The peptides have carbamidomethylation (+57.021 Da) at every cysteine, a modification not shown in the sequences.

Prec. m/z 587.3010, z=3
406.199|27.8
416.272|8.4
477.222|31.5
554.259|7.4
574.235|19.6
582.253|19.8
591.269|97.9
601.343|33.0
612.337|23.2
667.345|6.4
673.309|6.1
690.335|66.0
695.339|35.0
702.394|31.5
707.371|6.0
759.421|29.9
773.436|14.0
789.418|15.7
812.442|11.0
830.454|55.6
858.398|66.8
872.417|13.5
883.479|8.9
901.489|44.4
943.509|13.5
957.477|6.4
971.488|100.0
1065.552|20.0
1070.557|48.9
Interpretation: VTDEHIYLVVNAGCR[Methyl]
Confidence: 0.85
Alternatives: none in contention
Modifications: methylation on R15; Chemical formula: C76H122N22O24S; Share of listed intensity explained: 61%; Precursor neutral mass: 1758.881 Da
Annotation:
477.22	y4
554.26	a5
574.24	y5-NH3
582.25	b5
591.27	y5
667.35	a6
673.31	y6-NH3
690.34	y6
695.34	b6
858.40	b7
971.49	b8
1065.55	y9
1070.56	b9

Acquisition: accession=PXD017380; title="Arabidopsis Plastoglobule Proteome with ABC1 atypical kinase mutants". Sample: Arabidopsis thaliana. Recorded for this sample: strain: Col-0; time: 2.5 weeks growth; medium: soil, 16 hour photoperiod. Proteins were subjected to digestion with trypsin. Measured on Q Exactive.